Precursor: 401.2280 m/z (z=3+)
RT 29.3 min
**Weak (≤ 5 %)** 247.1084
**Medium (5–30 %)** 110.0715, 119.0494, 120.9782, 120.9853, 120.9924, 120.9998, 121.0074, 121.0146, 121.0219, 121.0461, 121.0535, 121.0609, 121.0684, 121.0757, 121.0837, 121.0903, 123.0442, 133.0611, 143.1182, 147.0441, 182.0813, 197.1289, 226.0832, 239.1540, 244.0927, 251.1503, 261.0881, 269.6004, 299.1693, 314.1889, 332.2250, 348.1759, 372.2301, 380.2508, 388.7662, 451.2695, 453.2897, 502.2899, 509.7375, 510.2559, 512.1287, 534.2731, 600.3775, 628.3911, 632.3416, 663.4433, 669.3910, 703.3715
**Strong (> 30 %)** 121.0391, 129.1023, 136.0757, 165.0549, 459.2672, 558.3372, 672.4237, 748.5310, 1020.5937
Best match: KKRLHIEDY [99%]
Modified residues: none; Theoretical neutral mass: 1200.6615 Da; Precursor error: +0.6 ppm; Matched intensity: 34%; Backbone bonds with an ion: 5 of 8; Source protein: Phospholipid-transporting ATPase ABCA1 (ABCA1, O95477); Organism: Homo sapiens
Annotated peaks:
* 182.0813 = y1
* 129.1023 = b2 2+
* 663.4433 = b5
* 332.2250 = b5 2+
* 388.7662 = b6 2+
* 453.2897 = b7 2+
* 1020.5937 = b8
* 380.2508 = b6-NH3 2+
* 502.2899 = b8-NH3 2+
* 110.0715 = immonium H
* 136.0757 = immonium Y

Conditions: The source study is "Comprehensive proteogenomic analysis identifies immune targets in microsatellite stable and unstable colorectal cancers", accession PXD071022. In terms of species, the sample is from Homo sapiens. Experimental condition: material: primary tumor tissue (colon); clinical group: colorectal adenocarcinoma; extract: HLA class I peptides (W6/32 immunoprecipitation). Peptides analyzed as is, no protease digest. Instrument | Orbitrap Ascend.